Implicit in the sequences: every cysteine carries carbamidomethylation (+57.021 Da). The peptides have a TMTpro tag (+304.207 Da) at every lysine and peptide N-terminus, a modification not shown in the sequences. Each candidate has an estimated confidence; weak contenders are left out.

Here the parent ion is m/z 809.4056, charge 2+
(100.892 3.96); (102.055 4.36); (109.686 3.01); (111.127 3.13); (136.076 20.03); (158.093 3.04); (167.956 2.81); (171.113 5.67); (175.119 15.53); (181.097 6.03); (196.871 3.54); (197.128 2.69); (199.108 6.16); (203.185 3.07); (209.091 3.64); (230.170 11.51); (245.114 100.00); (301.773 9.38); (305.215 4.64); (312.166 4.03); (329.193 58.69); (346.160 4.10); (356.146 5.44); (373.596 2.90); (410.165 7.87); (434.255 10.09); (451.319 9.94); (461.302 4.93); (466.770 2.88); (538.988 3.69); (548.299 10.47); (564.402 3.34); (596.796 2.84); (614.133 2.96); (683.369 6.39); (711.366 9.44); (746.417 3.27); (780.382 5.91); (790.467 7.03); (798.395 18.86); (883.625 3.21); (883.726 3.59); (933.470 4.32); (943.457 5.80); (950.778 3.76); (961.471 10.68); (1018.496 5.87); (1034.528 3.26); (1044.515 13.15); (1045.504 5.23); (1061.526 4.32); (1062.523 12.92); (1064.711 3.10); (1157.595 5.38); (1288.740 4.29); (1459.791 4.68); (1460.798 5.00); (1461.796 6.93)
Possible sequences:
#1 ENYSYTLPTPE (near certain, 99%)
Formula: C67[13C]7H109N13[15N]2O25 | Calculated mass: 1616.7895 Da | Bond coverage: 8 of 10 | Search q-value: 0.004 | Residues the ladder does not order: L7-P8, P10-E11
Fragment ions: 102.06 is immonium E | 136.08 is immonium Y | 171.11 is internal PT-CO | 181.10 is internal PT-H2O | 199.11 is internal PT | 245.11 is y2 | 305.22 is tag ion | 346.16 is y3 | 434.26 is b1 | 548.30 is b2 | 683.37 is a3 | 711.37 is b3 | 780.38 is b4-H2O | 798.40 is b4 | 933.47 is a5 | 943.46 is b5-H2O | 961.47 is b5 | 1044.52 is b6-H2O | 1062.52 is b6 | 1157.60 is b7-H2O

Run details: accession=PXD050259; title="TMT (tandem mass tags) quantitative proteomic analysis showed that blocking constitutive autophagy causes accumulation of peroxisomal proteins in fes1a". Sample from Arabidopsis thaliana. The sample: material: seedlings; medium: MS solid medium. The protease used was trypsin. Acquired on Q Exactive HF with HCD.